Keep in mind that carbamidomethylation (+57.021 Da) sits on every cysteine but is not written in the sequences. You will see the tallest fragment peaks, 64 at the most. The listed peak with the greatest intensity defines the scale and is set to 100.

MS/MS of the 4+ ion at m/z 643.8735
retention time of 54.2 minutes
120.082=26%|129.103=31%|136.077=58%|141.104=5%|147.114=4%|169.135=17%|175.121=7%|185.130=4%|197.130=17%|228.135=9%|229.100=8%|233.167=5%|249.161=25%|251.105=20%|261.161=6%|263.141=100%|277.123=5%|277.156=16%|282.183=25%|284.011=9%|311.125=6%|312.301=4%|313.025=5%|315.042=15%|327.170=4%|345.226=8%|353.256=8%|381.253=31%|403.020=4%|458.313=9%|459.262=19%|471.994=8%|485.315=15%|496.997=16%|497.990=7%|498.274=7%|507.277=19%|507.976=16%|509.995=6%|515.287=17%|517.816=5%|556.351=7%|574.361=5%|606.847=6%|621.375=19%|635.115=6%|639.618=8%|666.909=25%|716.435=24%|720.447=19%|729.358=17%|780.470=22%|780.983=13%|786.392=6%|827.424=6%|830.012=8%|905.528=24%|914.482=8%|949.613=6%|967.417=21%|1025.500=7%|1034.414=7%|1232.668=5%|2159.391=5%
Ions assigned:
  136.077 imm(Y)
  666.909 y(12)++
  905.528 y(8)
  780.470 y(14)++
  621.375 y(5)
  507.277 b(9)++
  720.447 y(6)
  729.358 b(6)
  458.313 y(4)
  639.618 parent-NH3++++
  345.226 y(3)
  914.482 b(8)
  830.012 y(15)++
  498.274 b(9)-H2O++
  175.121 y(1)
Match: SQERVEGKVQVSVLKGQVYILGR
ID confidence: 99%
Also possible: none close
Modified residues: none; Precursor mass error: +5.9 ppm; Bonds covered: 10 of 22; Source protein: Argininosuccinate synthase (ASS1, P00966); Taxon: Homo sapiens; Precursor neutral mass: 2571.465 Da; Order taken from the database: S1-E6, G7-K8, Q10-V11, S12-K15, G16-Q17, L21-G22

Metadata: Derived from Homo sapiens. Digest: trypsin. MS/MS fragmentation: HCD.